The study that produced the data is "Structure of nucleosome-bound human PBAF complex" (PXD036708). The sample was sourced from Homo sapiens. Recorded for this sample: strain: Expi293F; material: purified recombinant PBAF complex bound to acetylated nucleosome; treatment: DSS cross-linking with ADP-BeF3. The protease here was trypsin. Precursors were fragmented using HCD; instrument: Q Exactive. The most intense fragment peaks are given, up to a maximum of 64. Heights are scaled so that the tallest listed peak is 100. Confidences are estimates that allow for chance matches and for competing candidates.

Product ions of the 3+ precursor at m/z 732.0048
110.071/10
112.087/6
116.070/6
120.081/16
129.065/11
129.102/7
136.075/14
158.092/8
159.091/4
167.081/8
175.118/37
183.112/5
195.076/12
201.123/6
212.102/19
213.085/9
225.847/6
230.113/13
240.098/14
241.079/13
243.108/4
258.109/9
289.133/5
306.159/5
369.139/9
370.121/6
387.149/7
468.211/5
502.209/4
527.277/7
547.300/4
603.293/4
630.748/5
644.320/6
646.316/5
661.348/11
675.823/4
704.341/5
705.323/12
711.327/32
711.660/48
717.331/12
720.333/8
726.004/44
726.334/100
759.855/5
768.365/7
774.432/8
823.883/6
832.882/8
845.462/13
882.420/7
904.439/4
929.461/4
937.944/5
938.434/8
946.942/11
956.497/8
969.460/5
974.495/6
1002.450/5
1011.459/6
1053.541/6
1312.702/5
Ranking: {"QEEVEQTPLQEALNQLMR + a calcium ion in place of two protons (+37.947 Da) (site open)": "90%"}
Species: Homo sapiens
Matched peaks: 112.087 (imm(R-NH3)), 158.092 (y1-NH3), 175.118 (y1), 230.113 (a2), 240.098 (b2-H2O), 241.079 (b2-NH3), 243.108 (internal-NQ), 258.109 (b2), 289.133 (y2-NH3), 306.159 (y2), 369.139 (b3-H2O), 370.121 (b3-NH3), 387.149 (b3), 468.211 (b4-H2O), 547.300 (y4), 603.293 (y15³⁺), 644.320 (y5-NH3), 661.348 (y5), 726.004 (precursor-H2O³⁺), 726.334 (precursor-NH3³⁺), 774.432 (y6), 845.462 (y7), 904.439 (y15²⁺), 956.497 (y8-H2O), 974.495 (y8), 1312.702 (y11)